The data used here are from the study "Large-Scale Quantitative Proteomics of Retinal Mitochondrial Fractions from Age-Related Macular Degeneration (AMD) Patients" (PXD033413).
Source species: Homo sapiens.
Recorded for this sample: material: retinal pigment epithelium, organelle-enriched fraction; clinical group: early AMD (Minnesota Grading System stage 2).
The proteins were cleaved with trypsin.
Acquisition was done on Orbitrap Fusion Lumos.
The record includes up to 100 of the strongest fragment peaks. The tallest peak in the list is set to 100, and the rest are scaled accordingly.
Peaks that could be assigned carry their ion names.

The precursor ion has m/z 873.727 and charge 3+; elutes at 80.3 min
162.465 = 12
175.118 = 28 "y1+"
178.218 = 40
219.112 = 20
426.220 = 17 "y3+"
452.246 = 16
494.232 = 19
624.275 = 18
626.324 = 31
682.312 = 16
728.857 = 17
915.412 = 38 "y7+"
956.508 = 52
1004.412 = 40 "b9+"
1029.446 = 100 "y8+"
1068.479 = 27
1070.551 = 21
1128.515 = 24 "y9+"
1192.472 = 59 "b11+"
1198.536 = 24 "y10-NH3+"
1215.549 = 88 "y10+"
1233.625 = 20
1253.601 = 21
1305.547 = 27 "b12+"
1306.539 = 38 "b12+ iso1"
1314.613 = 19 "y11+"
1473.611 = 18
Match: YMN[Deamidated]GHSDVVMGLVSVNC[Carbamidomethyl]ESLHNR 0.75
Neutral mass: 2618.159 Da